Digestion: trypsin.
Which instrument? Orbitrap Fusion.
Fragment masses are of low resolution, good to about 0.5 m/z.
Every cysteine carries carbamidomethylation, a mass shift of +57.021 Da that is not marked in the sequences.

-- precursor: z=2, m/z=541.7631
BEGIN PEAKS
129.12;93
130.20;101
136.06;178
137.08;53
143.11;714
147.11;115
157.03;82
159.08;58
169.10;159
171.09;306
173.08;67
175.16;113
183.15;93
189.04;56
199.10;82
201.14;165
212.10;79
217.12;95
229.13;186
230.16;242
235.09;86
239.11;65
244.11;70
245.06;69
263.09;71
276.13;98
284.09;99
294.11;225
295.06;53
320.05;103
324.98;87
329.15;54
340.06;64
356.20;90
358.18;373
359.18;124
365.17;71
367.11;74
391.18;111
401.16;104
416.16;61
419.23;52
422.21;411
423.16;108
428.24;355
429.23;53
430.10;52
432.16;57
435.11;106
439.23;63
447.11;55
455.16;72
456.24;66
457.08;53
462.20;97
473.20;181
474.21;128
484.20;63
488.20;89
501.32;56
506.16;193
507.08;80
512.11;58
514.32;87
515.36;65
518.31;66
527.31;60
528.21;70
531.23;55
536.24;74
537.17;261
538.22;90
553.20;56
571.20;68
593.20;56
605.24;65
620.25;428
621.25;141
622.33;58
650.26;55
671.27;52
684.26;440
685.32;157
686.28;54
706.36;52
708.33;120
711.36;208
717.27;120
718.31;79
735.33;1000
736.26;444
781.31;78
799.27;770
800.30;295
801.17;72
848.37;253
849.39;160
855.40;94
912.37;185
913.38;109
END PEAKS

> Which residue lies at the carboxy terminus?
Lysine, written K.

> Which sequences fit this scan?
GLIDFDGAM[+15.9949]K (99%)

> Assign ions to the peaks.
799.27 -> y7, 143.11 -> a2, 684.26 -> y6, 422.21 -> y4, 171.09 -> b2, 800.30 -> y7 13C, 537.17 -> y5, 294.11 -> y2, 912.37 -> y8, 685.32 -> y6 13C, 147.11 -> y1, 913.38 -> y8 13C, 423.16 -> y4 13C, 284.09 -> b3, 276.13 -> y2-H2O, 129.12 -> y1-H2O, 538.22 -> y5 13C, 718.31 -> b7, 781.31 -> y7-H2O, 365.17 -> y3, 528.21 -> b5-H2O, 518.31 -> a5

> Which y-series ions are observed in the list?
y1, y2, y3, y4, y5, y6, y7 and y8.

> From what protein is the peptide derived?
9,9'-di-cis-zeta-carotene desaturase (Tery_3954, Q10XP3), residues 138 to 147.